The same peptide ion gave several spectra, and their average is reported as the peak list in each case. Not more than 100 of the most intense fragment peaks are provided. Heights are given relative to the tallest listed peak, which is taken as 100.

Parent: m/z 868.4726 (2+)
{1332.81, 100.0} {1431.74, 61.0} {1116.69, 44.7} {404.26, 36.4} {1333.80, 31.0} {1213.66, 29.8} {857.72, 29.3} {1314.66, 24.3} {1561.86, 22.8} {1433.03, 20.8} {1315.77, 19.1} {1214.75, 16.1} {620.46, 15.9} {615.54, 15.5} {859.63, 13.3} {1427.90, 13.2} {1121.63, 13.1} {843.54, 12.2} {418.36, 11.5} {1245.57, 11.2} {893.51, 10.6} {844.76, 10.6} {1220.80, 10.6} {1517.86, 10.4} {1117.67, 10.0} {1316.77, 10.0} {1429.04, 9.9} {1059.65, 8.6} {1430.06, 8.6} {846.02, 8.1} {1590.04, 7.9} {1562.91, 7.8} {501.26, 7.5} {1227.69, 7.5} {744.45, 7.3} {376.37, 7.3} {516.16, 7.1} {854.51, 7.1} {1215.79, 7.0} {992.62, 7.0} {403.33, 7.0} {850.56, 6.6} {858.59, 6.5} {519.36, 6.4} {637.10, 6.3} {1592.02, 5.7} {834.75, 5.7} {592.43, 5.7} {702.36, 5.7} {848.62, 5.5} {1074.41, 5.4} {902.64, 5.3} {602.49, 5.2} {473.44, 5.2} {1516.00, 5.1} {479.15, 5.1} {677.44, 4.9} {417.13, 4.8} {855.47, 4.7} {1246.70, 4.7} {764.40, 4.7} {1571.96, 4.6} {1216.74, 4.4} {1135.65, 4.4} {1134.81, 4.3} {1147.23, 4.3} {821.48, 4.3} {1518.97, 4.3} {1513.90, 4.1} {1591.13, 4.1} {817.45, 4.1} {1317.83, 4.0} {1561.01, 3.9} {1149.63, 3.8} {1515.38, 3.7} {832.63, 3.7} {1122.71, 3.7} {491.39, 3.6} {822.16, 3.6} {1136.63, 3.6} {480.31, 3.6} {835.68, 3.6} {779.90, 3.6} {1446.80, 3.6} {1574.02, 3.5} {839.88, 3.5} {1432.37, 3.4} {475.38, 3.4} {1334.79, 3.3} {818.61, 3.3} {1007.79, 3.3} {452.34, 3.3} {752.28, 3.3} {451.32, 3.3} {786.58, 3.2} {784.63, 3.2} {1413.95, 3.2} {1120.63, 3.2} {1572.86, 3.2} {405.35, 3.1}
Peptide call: (itraq8)-VSEGSEVEVLLDR
Confidence in the match: confident, 99%
Chemical formula: C67[13C]7H126N19[15N]O27
Protein match: Alanine--tRNA ligase, chloroplastic/mitochondrial (EMB86, Q9FFC7)
Interpreted peaks: 403.33 (y3); 615.54 (y5); 744.45 (y6); 843.54 (y7); 1059.65 (y9); 1116.69 (y10); 1245.57 (y11); 1332.81 (y12); 404.26 (b1); 491.39 (b2); 620.46 (b3); 677.44 (b4); 764.40 (b5); 893.51 (b6); 992.62 (b7); 1121.63 (b8); 1220.80 (b9); 1446.80 (b11); 1561.86 (b12); 1227.69 (y11-H2O); 1314.66 (y12-H2O); 473.44 (b2-H2O); 602.49 (b3-H2O); 376.37 (a1); 592.43 (a3); 859.63 (p-H2O(2+)); 405.35 (b1 M+1); 1117.67 (y10 M+1); 1122.71 (b8 M+1); 1246.70 (y11 M+1); 1562.91 (b12 M+1)

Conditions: The material is from Arabidopsis thaliana. Fragmentation was carried out by CID. Fragments were measured at unit resolution, so match them within 0.5 m/z.